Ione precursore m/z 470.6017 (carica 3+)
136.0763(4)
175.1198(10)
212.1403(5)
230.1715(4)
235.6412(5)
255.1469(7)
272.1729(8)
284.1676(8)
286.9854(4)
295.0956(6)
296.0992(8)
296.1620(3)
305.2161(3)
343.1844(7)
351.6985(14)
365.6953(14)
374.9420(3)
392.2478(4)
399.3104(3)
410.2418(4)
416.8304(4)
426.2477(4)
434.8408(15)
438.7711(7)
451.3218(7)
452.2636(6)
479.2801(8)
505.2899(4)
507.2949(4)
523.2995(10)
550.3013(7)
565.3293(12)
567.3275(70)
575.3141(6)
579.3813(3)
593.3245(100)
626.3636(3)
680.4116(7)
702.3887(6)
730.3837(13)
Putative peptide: [TMTpro]-SSNHLPPTPR
Assignment confidence: very strong, 99%
Runners-up: nothing close
Modifications: a TMTpro tag on the N-terminus
Molecular formula: C55[13C]7H101N17[15N]2O18
Mass error: +6.0 ppm
Explained intensity: 71%
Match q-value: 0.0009
Source protein: Caskin-1 (Caskin1, Q6P9K8)
Residues the ladder does not order: P7-T8
Annotation:
m/z 175.1198: y1
m/z 235.6412: y4(2+)
m/z 255.1469: y2-NH3
m/z 272.1729: y2
m/z 284.1676: y5(2+)
m/z 296.1620: internal PPT
m/z 305.2161: tag ion
m/z 365.6953: b4(2+)
m/z 392.2478: b1
m/z 452.2636: y4-H2O
m/z 479.2801: b2
m/z 550.3013: y5-NH3
m/z 565.3293: a3
m/z 567.3275: y5
m/z 575.3141: b3-H2O
m/z 593.3245: b3
m/z 680.4116: y6
m/z 702.3887: a4
m/z 730.3837: b4

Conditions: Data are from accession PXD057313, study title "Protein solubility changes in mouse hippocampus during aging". The sample originates from Mus musculus. Experimental condition: run type: fraction series; material: hippocampus; fraction: 34. Proteins were proteolysed with trypsin. Acquired on Orbitrap Exploris 480 with HCD.